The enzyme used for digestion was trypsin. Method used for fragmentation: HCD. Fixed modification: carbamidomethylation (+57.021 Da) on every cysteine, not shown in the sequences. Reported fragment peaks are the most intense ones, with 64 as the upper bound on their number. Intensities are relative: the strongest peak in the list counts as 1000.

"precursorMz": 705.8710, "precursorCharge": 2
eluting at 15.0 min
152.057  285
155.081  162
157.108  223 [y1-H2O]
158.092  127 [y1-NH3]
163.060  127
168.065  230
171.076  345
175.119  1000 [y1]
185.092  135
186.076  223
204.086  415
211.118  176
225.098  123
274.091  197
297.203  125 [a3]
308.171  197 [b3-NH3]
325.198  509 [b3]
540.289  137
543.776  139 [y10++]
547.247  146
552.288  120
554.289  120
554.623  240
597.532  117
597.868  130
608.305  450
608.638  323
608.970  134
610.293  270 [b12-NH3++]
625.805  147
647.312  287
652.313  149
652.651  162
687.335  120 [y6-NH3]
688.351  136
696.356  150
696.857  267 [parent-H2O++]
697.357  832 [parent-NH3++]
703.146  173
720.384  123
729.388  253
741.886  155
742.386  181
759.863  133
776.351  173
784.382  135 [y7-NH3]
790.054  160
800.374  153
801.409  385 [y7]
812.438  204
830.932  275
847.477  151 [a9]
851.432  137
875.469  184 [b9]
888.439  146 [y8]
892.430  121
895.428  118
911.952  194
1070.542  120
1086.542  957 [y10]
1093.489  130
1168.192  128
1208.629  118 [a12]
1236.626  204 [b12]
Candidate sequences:
1) PARPTSPPAHSHR: 70%
Measured neutral mass: 1409.727 Da